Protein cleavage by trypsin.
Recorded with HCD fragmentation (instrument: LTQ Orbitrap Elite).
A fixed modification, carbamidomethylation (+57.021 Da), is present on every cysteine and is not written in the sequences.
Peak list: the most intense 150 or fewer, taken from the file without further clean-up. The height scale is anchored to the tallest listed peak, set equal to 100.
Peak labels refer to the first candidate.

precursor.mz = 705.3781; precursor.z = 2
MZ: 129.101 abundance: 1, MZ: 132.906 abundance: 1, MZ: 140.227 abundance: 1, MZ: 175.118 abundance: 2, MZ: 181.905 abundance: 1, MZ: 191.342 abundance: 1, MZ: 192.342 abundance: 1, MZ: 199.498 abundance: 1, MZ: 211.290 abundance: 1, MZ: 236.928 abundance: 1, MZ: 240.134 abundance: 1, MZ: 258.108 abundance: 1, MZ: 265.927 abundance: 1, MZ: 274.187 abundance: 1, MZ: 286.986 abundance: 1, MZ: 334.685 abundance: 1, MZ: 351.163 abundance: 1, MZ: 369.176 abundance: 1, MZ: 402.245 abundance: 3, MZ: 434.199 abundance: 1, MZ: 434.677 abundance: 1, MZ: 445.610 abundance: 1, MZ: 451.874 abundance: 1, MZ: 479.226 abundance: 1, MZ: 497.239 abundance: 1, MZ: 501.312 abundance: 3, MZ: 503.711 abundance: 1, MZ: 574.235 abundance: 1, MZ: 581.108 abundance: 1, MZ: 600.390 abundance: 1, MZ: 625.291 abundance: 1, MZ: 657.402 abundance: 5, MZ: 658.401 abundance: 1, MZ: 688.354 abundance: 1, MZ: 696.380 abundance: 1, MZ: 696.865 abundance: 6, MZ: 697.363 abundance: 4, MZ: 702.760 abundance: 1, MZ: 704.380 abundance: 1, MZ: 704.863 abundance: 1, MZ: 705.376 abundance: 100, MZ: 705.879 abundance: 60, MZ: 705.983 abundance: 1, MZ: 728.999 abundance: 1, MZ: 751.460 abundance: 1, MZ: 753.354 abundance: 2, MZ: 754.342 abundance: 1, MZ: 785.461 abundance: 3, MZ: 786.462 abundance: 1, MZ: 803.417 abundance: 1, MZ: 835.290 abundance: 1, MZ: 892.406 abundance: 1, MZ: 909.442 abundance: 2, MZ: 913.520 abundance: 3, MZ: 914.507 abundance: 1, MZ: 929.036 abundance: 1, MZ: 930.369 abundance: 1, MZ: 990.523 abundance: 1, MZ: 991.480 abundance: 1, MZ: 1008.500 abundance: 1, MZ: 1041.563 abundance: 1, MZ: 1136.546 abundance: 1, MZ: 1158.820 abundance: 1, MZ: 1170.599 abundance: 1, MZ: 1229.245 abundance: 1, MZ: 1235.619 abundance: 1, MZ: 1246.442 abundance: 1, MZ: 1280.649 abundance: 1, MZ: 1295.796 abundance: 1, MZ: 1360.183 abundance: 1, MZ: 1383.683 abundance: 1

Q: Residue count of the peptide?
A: Length: 12 residues.

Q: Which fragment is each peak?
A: y1 = 175.118 | y2 = 274.187 | y3 = 402.245 | y4 = 501.312 | y5 = 600.390 | y6 = 657.402 | y7 = 785.461 | y8 = 913.520 | b2 = 240.134 | b3 = 369.176 | b4 = 497.239 | b5 = 625.291 | b6 = 753.354 | b8 = 909.442 | b9 = 1008.500 | b11 = 1235.619 | b3-H2O = 351.163 | b4-H2O = 479.226 | b8-NH3 = 892.406 | b9-NH3 = 991.480 | parent-H2O++ = 696.380 | parent-NH3++ = 696.865 | parent++ = 705.376 | internal EQ = 258.108 | y6 iso1 = 658.401 | parent-NH3++ iso1 = 697.363 | parent++ iso1 = 705.879 | y7 iso1 = 786.462

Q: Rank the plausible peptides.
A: [Gln->pyro-Glu]-QKEQQQGVVQVR
Confidence in the match: secure, 99%
Next best: none

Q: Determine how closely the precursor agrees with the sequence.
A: The theoretical m/z is 705.3784, which gives an error of -0.4 ppm.